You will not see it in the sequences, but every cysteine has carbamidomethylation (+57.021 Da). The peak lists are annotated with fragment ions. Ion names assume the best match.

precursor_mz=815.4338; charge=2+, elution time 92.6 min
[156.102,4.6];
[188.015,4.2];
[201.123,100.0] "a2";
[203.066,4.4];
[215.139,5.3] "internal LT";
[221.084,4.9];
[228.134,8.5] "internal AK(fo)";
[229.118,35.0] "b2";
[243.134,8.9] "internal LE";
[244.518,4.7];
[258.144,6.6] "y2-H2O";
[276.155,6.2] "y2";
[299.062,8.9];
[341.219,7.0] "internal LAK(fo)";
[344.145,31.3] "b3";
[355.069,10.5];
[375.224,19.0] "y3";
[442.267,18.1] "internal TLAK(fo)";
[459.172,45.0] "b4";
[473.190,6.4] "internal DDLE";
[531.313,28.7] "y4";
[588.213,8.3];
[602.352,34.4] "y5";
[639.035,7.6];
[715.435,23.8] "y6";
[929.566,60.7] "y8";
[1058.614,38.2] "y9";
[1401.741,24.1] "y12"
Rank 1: DIDDLELTLAK(fo)VEK, 0.90
Elemental formula: C71H120N16O27 | Intensity explained: 90% | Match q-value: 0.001 | Order not shown by the fragments: D1-I2, L7-T8, E13-K14

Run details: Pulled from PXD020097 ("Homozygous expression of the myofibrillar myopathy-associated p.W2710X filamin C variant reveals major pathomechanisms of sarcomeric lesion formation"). The sample is from Mus musculus. Experimental condition: material: soleus muscle fiber sarcoplasm, laser-microdissected; extract: tryptic digest. enzyme=trypsin. Acquired on Q Exactive.